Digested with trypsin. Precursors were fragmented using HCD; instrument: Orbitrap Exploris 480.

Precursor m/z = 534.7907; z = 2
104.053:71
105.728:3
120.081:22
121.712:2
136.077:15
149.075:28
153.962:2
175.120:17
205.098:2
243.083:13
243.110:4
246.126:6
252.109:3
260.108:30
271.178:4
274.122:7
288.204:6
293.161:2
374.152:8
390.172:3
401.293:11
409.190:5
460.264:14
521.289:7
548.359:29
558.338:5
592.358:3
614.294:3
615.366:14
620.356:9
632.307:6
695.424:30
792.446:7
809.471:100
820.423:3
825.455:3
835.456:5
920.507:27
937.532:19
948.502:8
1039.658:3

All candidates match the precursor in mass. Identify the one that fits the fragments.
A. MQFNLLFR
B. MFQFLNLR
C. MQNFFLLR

(C)
b and y ions that find a matching peak: 5 for A, 3 for B and 9 for C.

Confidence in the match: near certain
Fragment ions: y6 (809.471), imm(M) (104.053), b2 (260.108), y5 (695.424), y4 (548.359), y7-NH3 (920.507), imm(F) (120.081), y7 (937.532), y1 (175.120), b2-NH3 (243.083), y3 (401.293), b3 (374.152), y6-NH3 (792.446), y2 (288.204), internal-NFF (409.190), internal-QN (243.110), y2-NH3 (271.178)